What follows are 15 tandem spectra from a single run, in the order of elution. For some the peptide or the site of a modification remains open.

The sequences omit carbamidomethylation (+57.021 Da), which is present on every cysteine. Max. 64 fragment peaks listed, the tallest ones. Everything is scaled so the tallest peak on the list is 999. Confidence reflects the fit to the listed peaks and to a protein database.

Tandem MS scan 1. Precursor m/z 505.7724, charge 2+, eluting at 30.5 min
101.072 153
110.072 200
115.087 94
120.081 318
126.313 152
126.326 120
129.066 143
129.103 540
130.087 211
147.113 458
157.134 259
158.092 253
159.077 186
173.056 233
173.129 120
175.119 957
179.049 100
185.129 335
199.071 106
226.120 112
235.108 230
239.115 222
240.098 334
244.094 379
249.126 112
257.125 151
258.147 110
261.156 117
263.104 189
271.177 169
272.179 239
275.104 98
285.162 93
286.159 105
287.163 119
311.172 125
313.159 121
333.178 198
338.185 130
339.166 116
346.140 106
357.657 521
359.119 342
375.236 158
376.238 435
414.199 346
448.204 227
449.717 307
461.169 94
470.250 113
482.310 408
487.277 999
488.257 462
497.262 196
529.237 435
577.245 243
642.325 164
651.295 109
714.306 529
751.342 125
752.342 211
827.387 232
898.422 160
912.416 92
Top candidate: RQEDLPPR
Probability: 0.90
Mass error: -0.2 ppm
Peaks accounted for: [(175.119, "y1"), (529.237, "b4"), (482.310, "y4"), (158.092, "y1-NH3"), (497.262, "precursor-NH3²⁺"), (642.325, "b5"), (101.072, "imm(Q)")]

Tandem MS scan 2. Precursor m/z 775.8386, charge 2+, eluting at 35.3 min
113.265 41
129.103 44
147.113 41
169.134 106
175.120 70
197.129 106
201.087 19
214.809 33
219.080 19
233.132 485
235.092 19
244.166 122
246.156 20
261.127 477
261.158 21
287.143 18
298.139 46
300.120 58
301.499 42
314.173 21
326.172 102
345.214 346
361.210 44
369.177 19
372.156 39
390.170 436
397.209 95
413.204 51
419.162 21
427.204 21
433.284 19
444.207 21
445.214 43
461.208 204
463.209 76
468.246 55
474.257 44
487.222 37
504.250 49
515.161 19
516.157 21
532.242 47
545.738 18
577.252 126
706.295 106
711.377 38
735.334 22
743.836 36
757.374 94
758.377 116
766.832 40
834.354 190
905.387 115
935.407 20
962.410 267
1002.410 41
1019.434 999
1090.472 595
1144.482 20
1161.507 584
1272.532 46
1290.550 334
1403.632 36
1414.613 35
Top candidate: M[Oxidation]LEAAGGAQENGCAR
Probability: 0.99
Mass error: +0.9 ppm
Peaks accounted for: [(1019.434, "y10"), (1090.472, "y11"), (1161.507, "y12"), (233.132, "a2"), (261.127, "b2"), (390.170, "b3"), (1290.550, "y13"), (962.410, "y9"), (461.208, "b4"), (834.354, "y7"), (577.252, "y5"), (905.387, "y8"), (197.129, "b2-CH4SO"), (706.295, "y6"), (326.172, "b3-CH4SO"), (397.209, "b4-CH4SO"), (463.209, "y4"), (175.120, "y1"), (468.246, "b5-CH4SO"), (504.250, "a5"), (532.242, "b5"), (1272.532, "y13-H2O"), (1002.410, "y10-NH3"), (766.832, "precursor-H2O²⁺"), (372.156, "b3-H2O"), (1403.632, "y14"), (743.836, "precursor-CH4SO²⁺"), (314.173, "int LEA"), (1144.482, "y12-NH3"), (246.156, "y2"), (201.087, "int EA"), (545.738, "y11²⁺")]

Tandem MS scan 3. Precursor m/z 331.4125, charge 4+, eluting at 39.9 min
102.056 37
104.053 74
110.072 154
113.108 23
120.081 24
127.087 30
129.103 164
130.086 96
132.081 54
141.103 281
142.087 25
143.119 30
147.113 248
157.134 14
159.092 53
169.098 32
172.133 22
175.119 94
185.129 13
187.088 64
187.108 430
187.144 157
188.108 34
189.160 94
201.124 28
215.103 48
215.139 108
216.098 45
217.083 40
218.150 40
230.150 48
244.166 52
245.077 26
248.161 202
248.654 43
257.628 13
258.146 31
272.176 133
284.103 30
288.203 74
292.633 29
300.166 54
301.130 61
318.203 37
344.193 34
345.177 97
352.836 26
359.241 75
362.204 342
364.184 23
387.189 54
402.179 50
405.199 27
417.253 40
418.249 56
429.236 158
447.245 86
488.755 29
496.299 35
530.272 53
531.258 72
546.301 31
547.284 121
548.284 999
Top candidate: MTNHDVEHAIR
Probability: 0.90
Mass error: +0.9 ppm
Peaks accounted for: [(110.072, "imm(H)"), (175.119, "y1"), (359.241, "y3"), (288.203, "y2"), (104.053, "imm(M)"), (248.654, "y4²⁺"), (102.056, "imm(E)"), (496.299, "y4"), (488.755, "y8²⁺"), (364.184, "y9³⁺")]

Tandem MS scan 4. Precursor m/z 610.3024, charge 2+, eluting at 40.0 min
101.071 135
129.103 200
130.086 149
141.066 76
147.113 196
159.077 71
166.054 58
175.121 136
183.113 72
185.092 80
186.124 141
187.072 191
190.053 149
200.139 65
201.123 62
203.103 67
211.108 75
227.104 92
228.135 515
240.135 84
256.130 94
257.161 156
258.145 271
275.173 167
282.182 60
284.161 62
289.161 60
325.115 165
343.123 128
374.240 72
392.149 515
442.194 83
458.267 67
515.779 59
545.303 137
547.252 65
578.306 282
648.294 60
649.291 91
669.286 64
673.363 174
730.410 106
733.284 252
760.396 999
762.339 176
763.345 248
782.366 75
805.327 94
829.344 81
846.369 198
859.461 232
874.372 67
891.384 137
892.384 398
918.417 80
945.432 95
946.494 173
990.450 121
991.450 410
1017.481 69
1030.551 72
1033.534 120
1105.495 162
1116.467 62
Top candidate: ADSSVSQEQLR
Probability: 0.90
Mass error: +5.1 ppm
Peaks accounted for: [(760.396, "y6"), (859.461, "y7"), (187.072, "b2"), (673.363, "y5"), (946.494, "y8"), (545.303, "y4"), (175.121, "y1"), (101.071, "imm(Q)"), (343.123, "b4-H2O"), (1033.534, "y9"), (442.194, "b5-H2O"), (159.077, "a2")]
Likely interfering peptide: INVENTEENR, charge 2, m/z 609.29; its peaks: b2 228.135, y2 289.161, y5 648.294, y6 762.339, y7 891.384, y8 990.450

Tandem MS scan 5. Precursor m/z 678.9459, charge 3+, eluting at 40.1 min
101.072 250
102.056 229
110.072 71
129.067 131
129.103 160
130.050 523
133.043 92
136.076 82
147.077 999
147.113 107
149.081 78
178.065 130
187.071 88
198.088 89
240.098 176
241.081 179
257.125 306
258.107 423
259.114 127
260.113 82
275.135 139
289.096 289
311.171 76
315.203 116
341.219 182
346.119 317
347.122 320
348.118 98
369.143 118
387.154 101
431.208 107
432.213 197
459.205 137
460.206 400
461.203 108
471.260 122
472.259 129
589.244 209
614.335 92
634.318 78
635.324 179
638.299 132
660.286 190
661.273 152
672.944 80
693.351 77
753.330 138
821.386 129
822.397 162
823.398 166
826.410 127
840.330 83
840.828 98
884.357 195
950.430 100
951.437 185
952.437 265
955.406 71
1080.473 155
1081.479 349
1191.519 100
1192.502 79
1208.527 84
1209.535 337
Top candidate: QNIDGDHNDAAMDTESSSK
Probability: 0.90
Mass error: -3.6 ppm
Peaks accounted for: [(101.072, "a1"), (102.056, "imm(E)"), (129.103, "y1-H2O"), (753.330, "y7"), (638.299, "y6"), (147.113, "y1"), (840.828, "y16²⁺+i"), (840.330, "y16²⁺"), (672.944, "precursor-H2O³⁺"), (110.072, "imm(H)"), (955.406, "y9")]

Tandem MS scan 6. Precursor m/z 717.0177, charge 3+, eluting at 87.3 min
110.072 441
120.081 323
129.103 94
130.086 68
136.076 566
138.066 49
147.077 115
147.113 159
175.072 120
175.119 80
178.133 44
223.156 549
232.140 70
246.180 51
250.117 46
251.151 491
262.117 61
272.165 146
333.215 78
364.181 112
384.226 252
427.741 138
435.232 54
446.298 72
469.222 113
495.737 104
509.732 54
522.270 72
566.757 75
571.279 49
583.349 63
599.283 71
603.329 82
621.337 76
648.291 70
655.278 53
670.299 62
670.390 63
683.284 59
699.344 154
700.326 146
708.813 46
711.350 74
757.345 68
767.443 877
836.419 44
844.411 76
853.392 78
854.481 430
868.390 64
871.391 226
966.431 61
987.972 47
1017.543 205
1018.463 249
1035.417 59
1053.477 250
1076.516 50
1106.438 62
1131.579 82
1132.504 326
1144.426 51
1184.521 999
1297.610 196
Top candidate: SSSSLHASNFNYSPSHLSVK
Probability: 0.99
Mass error: +3.6 ppm
Peaks accounted for: [(767.443, "y7"), (136.076, "imm(Y)"), (110.072, "imm(H)"), (854.481, "y8"), (1132.504, "b11"), (120.081, "imm(F)"), (384.226, "y7²⁺"), (1018.463, "b10"), (871.391, "b9"), (1017.543, "y9"), (147.113, "y1"), (427.741, "y8²⁺"), (175.072, "b2"), (147.077, "a2"), (129.103, "y1-H2O"), (1131.579, "y10"), (853.392, "b9-H2O"), (333.215, "y3"), (621.337, "int PSHLSV"), (844.411, "y15²⁺"), (566.757, "b11²⁺"), (711.350, "precursor-NH3³⁺"), (522.270, "int PSHLS"), (446.298, "y4"), (599.283, "b6"), (648.291, "b12²⁺"), (757.345, "b8"), (130.086, "y1-NH3"), (583.349, "y5"), (670.390, "y6"), (683.284, "b13-NH3²⁺"), (509.732, "b10²⁺"), (246.180, "y2"), (987.972, "y18²⁺")]
Likely interfering peptide: HIMGQNVADYMR, charge 2, m/z 717.83; its peaks: y1 175.119, b2 251.151, y3 469.222, y9 1053.477, y10 1184.521, y11 1297.610

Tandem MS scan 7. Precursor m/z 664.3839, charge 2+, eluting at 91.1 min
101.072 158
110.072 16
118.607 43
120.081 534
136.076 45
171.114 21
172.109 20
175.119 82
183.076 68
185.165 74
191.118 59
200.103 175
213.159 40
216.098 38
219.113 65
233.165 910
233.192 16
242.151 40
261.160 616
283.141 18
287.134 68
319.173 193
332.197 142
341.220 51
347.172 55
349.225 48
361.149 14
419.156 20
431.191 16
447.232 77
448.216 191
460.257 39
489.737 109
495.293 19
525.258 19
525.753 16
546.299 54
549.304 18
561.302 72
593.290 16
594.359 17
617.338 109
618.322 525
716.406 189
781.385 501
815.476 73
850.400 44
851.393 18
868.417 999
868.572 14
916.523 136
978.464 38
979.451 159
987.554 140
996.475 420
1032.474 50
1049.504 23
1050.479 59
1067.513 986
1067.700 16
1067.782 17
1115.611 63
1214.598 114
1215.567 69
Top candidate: VLQATVVAVGSGAR
Probability: 0.90
Mass error: -6.5 ppm
Peaks accounted for: [(716.406, "y8"), (101.072, "imm(Q)"), (987.554, "y11"), (916.523, "y10"), (617.338, "y7"), (175.119, "y1"), (447.232, "y5"), (185.165, "a2"), (815.476, "y9"), (1115.611, "y12"), (546.299, "y6"), (341.220, "b3"), (213.159, "b2"), (495.293, "b5-H2O"), (549.304, "y12-H2O²⁺"), (594.359, "b6-H2O")]

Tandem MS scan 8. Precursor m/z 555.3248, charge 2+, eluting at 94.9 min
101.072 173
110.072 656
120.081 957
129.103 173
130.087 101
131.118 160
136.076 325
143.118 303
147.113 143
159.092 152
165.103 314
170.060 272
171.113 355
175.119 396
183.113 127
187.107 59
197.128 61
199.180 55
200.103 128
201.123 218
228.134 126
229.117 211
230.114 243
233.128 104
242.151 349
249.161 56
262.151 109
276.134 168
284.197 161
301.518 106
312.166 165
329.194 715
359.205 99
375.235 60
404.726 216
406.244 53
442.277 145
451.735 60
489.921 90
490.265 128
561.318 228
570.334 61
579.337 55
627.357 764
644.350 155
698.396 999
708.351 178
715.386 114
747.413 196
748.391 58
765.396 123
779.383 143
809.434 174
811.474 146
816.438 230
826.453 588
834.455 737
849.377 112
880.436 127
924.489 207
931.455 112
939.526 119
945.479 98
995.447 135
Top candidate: GLLQAGQIPGR
Probability: 0.99
Mass error: -0.2 ppm
Peaks accounted for: [(698.396, "y7"), (627.357, "y6"), (329.194, "y3"), (826.453, "y8"), (175.119, "y1"), (171.113, "b2"), (143.118, "a2"), (809.434, "y8-NH3"), (101.072, "imm(Q)"), (312.166, "y3-NH3"), (284.197, "b3"), (442.277, "y4"), (570.334, "y5")]

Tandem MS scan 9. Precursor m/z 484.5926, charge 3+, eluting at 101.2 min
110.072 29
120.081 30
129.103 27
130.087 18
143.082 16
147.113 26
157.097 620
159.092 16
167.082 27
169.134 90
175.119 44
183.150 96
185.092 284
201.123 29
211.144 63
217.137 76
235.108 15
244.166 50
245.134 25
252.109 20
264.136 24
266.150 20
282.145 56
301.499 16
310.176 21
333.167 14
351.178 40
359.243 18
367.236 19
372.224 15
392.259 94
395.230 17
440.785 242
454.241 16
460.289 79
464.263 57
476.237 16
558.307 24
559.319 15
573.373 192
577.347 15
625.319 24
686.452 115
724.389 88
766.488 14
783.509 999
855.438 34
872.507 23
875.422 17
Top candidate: HNVLISTEWGAPK
Probability: 0.90
Mass error: -0.6 ppm
Peaks accounted for: [(464.263, "b4"), (244.166, "y2"), (351.178, "b3"), (110.072, "imm(H)"), (129.103, "y1-H2O"), (147.113, "y1"), (558.307, "y5"), (252.109, "b2"), (130.087, "y1-NH3"), (875.422, "y8"), (159.092, "imm(W)"), (372.224, "y4"), (577.347, "b5"), (333.167, "b3-H2O")]

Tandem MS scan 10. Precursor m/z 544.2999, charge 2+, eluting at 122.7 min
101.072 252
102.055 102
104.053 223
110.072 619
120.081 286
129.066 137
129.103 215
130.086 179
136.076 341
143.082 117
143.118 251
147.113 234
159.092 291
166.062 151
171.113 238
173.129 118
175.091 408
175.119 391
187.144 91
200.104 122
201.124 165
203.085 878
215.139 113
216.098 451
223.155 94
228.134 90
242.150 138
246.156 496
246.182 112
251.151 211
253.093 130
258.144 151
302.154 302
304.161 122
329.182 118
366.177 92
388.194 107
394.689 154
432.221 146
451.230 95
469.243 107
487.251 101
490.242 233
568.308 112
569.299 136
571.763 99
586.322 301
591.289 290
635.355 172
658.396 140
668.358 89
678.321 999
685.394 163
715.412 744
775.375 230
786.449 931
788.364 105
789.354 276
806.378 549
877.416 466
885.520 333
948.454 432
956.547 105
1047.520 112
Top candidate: MAVAGLLADAR
Probability: 0.99
Mass error: -0.3 ppm
Peaks accounted for: [(786.449, "y8"), (203.085, "b2"), (715.412, "y7"), (246.156, "y2"), (175.091, "a2"), (175.119, "y1"), (885.520, "y9"), (302.154, "b3"), (104.053, "imm(M)"), (432.221, "y4"), (658.396, "y6"), (242.150, "int AVA"), (956.547, "y10"), (228.134, "int VAG")]
Likely interfering peptide: TNLSAVVAAQSTWER, charge 3, m/z 544.95; its peaks: b2 216.098, y2 304.161, b3 329.182, b5 487.251, y3 490.242, b6 586.322, y4 591.289, y5 678.321, b7 685.394, y6 806.378, y7 877.416, y8 948.454, y9 1047.520

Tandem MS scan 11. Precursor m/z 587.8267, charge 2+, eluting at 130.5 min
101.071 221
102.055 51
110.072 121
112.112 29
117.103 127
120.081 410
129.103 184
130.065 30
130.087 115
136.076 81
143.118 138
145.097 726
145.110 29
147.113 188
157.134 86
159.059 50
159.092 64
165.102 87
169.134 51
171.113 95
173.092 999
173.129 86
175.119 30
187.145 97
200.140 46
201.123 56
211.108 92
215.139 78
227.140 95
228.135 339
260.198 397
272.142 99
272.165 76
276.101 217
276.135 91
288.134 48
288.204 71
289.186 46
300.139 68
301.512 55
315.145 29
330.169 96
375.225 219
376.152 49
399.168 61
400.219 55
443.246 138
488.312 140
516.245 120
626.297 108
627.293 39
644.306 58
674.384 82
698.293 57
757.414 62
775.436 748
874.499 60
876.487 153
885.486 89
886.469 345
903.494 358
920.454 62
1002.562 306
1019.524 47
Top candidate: TAVQWTIDLK
Probability: 0.99
Mass error: -0.4 ppm
Peaks accounted for: [(173.092, "b2"), (775.436, "y6"), (145.097, "a2"), (260.198, "y2"), (903.494, "y7"), (886.469, "y7-NH3"), (228.135, "int VQ"), (1002.562, "y8"), (101.071, "imm(Q)"), (375.225, "y3"), (147.113, "y1"), (129.103, "y1-H2O"), (488.312, "y4"), (143.118, "int AV-CO"), (443.246, "y7-H2O²⁺"), (516.245, "int WTID"), (130.087, "y1-NH3"), (187.145, "int TI-CO"), (330.169, "int TID"), (171.113, "int AV"), (885.486, "y7-H2O"), (215.139, "int TI"), (159.092, "imm(W)"), (400.219, "b4"), (288.134, "int WT"), (200.140, "int VQ-CO"), (315.145, "int QW")]

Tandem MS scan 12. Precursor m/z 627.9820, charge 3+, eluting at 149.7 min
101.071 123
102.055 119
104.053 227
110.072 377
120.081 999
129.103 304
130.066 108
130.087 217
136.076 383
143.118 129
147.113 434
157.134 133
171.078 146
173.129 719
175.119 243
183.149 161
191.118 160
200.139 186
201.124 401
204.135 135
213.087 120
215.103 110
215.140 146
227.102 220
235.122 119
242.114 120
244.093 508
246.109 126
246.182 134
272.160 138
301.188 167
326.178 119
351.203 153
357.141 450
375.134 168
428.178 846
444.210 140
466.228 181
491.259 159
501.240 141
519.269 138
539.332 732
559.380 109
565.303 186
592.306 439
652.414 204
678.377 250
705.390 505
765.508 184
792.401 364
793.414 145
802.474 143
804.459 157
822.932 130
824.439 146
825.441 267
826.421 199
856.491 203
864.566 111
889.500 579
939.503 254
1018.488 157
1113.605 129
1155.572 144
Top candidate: SINEMMSSISDQTVIVK
Probability: 0.90
Mass error: +1.0 ppm
Peaks accounted for: [(173.129, "a2"), (889.500, "y8"), (147.113, "y1"), (201.124, "b2"), (129.103, "y1-H2O"), (104.053, "imm(M)"), (130.087, "y1-NH3"), (802.474, "y7"), (444.210, "b4"), (246.182, "y2"), (101.071, "imm(Q)"), (102.055, "imm(E)"), (559.380, "y5")]

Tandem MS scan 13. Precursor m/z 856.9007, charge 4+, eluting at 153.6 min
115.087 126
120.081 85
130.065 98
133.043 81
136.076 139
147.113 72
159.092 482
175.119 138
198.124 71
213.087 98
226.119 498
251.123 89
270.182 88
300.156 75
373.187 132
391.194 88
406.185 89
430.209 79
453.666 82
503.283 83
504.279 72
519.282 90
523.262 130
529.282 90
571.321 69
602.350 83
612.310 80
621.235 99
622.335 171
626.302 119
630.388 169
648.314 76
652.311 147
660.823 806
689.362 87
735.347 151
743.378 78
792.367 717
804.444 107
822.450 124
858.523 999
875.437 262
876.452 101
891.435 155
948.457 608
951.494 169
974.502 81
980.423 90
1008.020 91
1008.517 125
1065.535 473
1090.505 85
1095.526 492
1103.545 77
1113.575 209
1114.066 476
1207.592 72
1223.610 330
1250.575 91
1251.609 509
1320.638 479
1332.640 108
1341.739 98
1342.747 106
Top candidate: YMNCGQTCIAPDYVLCHPSIQSQVVENIK
Probability: 0.60
Peaks accounted for: [(1113.575, "y19²⁺"), (136.076, "imm(Y)"), (1342.747, "y12+i"), (876.452, "y15²⁺"), (1341.739, "y12"), (602.350, "y5"), (503.283, "y4"), (133.043, "imm(C(cam))"), (147.113, "y1")]

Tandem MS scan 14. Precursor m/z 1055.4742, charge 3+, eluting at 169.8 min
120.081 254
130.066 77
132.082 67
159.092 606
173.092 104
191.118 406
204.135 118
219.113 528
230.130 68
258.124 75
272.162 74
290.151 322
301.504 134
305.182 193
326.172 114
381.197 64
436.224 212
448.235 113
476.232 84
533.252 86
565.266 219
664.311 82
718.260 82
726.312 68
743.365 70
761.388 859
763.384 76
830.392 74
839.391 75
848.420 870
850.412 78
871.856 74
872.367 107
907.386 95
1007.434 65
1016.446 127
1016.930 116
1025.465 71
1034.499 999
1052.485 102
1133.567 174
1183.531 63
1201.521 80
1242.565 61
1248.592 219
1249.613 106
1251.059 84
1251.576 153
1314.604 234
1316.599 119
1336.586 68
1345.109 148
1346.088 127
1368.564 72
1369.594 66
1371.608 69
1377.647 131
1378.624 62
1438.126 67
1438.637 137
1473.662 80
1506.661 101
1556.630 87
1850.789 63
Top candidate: AFAWGMGTNHQLGTGEEEDVWSPVEMTGK
Probability: 0.99
Mass error: -0.2 ppm
Peaks accounted for: [(1034.499, "y9"), (848.420, "y8"), (761.388, "y7"), (159.092, "imm(W)"), (219.113, "b2"), (191.118, "a2"), (290.151, "b3"), (120.081, "imm(F)"), (1314.604, "b12"), (1248.592, "y11"), (565.266, "y5"), (436.224, "y4"), (305.182, "y3"), (1133.567, "y10"), (1345.109, "y25²⁺"), (1438.637, "y26²⁺+i"), (1377.647, "y12"), (1316.599, "y24²⁺"), (204.135, "y2"), (326.172, "int PVE"), (448.235, "a4"), (533.252, "b5"), (476.232, "b4"), (1251.059, "b23²⁺"), (1201.521, "b11"), (1473.662, "y27²⁺"), (258.124, "int AW"), (272.162, "int LGT"), (230.130, "int AW-CO"), (1336.586, "y25-NH3²⁺"), (1438.126, "y26²⁺"), (1007.434, "b19-H2O²⁺"), (381.197, "y7²⁺"), (1242.565, "y23-NH3²⁺")]

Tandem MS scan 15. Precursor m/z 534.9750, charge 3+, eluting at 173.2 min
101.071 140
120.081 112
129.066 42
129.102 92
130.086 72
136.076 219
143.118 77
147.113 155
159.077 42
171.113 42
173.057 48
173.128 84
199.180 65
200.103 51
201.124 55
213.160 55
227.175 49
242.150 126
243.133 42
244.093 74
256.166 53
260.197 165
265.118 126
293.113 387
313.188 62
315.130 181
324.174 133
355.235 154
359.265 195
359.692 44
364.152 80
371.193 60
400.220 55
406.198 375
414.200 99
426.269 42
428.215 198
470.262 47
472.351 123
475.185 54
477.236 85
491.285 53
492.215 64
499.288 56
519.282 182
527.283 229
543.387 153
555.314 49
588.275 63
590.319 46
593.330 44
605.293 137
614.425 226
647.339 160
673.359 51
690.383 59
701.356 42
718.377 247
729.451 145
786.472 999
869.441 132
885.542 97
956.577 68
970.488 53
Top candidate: YEIIQAVGDAAIVIK
Probability: 0.99
Mass error: +0.2 ppm
Peaks accounted for: [(786.472, "y8"), (293.113, "b2"), (406.198, "b3"), (718.377, "b6"), (614.425, "y6"), (136.076, "imm(Y)"), (359.265, "y3"), (519.282, "b4"), (315.130, "int GDAA"), (260.197, "y2"), (647.339, "b5"), (147.113, "y1"), (355.235, "int IIQ"), (543.387, "y5"), (729.451, "y7"), (101.071, "imm(Q)"), (242.150, "int IQ"), (265.118, "a2"), (472.351, "y4"), (885.542, "y9"), (129.102, "y1-H2O"), (143.118, "int AV-CO"), (244.093, "int GDA"), (130.086, "y1-NH3"), (956.577, "y10"), (199.180, "int II-CO"), (313.188, "int IQA"), (371.193, "int DAAI"), (690.383, "a6"), (213.160, "int IV"), (256.166, "int AAI"), (491.285, "a4"), (200.103, "int QA"), (227.175, "int II"), (173.057, "int GD"), (171.113, "int AV"), (701.356, "b6-NH3"), (243.133, "int EI"), (426.269, "int IIQA")]

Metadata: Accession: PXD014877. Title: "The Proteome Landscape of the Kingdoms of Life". A survey of the proteomes of about 100 taxonomically diverse organisms from all kingdoms of life (bacteria, archaea, protists, fungi, plants, animals), measured with one standardized workflow using a microstructured chromatography column. Eukaryotic digests were split into 8 high-pH reversed-phase fractions, while prokaryotes were measured as single runs. The data are used to compare proteome composition across species and to train peptide property prediction. The digesting enzyme was trypsin. Acquisition: HCD on Q Exactive.